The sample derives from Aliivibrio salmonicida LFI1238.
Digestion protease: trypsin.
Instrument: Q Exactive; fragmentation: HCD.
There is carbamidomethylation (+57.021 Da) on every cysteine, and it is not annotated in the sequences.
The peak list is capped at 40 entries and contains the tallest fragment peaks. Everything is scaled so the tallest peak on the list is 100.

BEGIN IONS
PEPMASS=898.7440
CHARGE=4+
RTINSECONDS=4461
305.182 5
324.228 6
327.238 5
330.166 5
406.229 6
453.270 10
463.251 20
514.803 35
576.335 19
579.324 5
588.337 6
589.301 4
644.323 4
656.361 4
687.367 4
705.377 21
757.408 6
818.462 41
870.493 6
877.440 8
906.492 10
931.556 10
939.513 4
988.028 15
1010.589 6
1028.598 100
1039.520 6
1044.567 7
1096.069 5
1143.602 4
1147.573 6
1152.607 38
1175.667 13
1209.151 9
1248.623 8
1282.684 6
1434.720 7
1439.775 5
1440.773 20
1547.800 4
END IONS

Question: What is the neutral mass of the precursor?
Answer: M = (m/z − 1.00728) × 4 = 3590.947 Da.

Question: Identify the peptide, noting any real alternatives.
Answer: IIKGEDTISVTGNVLRDYLTDLFPILELGTSAK (near certain, 99%)

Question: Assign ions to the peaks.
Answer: 1028.598 [y10]; 818.462 [y8]; 1152.607 [b21^2+]; 514.803 [y10^2+]; 705.377 [y7]; 463.251 [y5]; 576.335 [y6]; 988.028 [b18^2+]; 1175.667 [y11]; 453.270 [int PILE]; 906.492 [b17^2+]; 1209.151 [b22^2+]; 1044.567 [b19^2+]; 1010.589 [y10-H2O]; 324.228 [int PIL]; 1282.684 [b23^2+]; 406.229 [y4]; 757.408 [b7]; 588.337 [y11^2+]; 870.493 [b8]; 579.324 [b11^2+]; 305.182 [y3]; 330.166 [int DTI]; 687.367 [y7-H2O]; 1143.602 [b21-H2O^2+]; 939.513 [b9-H2O]; 656.361 [b6]

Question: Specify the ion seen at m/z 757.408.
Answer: The ion b7 accounts for m/z 757.408: the first 7 residues (IIKGEDT), charge 1+.

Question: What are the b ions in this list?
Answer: b6, b7, b8, b11, b17, b18, b19, b21, b22 and b23.

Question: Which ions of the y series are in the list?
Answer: y3, y4, y5, y6, y7, y8, y10 and y11.

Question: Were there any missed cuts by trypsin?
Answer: The peptide has 2, after K3 and R16.